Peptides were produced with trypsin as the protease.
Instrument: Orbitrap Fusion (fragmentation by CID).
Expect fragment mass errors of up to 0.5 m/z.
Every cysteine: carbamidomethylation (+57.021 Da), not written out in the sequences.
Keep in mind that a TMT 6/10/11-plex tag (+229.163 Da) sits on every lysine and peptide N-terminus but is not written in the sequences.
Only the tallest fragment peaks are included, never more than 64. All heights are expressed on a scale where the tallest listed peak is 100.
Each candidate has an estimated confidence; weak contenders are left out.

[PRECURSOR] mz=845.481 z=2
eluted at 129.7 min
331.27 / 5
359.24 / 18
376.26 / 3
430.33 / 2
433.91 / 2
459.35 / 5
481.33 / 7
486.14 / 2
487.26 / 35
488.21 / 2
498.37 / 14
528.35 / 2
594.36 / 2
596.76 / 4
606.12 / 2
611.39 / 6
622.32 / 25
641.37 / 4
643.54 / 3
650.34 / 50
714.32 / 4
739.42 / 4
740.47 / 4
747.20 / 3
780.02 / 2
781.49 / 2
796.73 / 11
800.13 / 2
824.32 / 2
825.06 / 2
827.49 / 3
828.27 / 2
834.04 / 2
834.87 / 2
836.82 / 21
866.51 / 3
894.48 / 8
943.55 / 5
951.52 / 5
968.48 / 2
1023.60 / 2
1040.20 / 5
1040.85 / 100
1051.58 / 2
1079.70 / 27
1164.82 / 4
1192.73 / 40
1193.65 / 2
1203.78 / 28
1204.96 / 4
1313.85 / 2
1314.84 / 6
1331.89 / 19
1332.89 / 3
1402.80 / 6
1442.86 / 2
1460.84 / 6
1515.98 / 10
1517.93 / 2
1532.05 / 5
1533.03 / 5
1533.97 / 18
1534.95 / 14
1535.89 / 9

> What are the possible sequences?
1. EQYPFGQLPILR: confident

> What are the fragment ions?
y4 = 498.37, y5 = 611.39, y6 = 739.42, y7 = 796.73, y8 = 943.55, y9 = 1040.85, y10 = 1203.78, y11 = 1331.89, b1 = 359.24, b2 = 487.26, b3 = 650.34, b5 = 894.48, b6 = 951.52, b7 = 1079.70, b8 = 1192.73, b10 = 1402.80, b11 = 1515.98, y4-NH3 = 481.33, y9-NH3 = 1023.60, y11-NH3 = 1314.84, a1 = 331.27, a2 = 459.35, a3 = 622.32, a5 = 866.51, a7 = 1051.58, parent-H2O²⁺ = 836.82, b2+i = 488.21, b8+i = 1193.65, y10+i = 1204.96, y11+i = 1332.89